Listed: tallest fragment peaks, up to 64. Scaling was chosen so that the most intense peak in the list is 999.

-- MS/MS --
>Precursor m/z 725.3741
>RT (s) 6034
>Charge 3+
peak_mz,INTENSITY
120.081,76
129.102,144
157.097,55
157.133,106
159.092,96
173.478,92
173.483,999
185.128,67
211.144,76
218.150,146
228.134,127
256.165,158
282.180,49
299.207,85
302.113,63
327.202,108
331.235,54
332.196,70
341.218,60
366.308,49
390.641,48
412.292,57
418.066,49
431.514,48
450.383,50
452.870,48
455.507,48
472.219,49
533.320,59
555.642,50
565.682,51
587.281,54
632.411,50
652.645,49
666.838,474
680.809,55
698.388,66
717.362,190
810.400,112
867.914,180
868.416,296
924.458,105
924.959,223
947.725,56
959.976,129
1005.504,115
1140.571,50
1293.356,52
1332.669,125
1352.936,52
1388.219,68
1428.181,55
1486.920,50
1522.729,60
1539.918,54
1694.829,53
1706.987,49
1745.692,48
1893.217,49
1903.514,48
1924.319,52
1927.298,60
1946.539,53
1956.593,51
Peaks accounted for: 120.081 = immonium F | 129.102 = a2 | 157.097 = b2 | 159.092 = immonium W | 218.150 = y2 | 228.134 = internal GVA | 256.165 = b3 | 299.207 = a4 | 327.202 = b4 | 331.235 = y3 | 341.218 = internal GVAL | 666.838 = y12++ | 698.388 = y6 | 717.362 = y13++ | 810.400 = y14++ | 867.914 = y15++ | 868.416 = y15++ 13C | 924.458 = y16++ | 924.959 = y16++ 13C | 959.976 = y17++ | 1005.504 = b19-H2O++ | 1332.669 = y12
Leading candidate: VGVALDWTPNTNHAGFYIAK
Estimated confidence: 0.99
Elemental formula: C101H148N26O28; Bond coverage: 10 of 19; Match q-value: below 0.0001; Source protein: Thiamine pyrimidine synthase (CHLRE_07g332450v5, A8IGU4); Location: 6-25; Precursor neutral mass: 2173.100 Da

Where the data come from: The origin of the sample is Chlamydomonas reinhardtii. Experimental condition: material: soluble secretome of mating gametes; extract: SDS-PAGE gel slice, tryptic digest. Protein digestion was performed with trypsin. Instrument used: Orbitrap Fusion. Fragmentation used: HCD.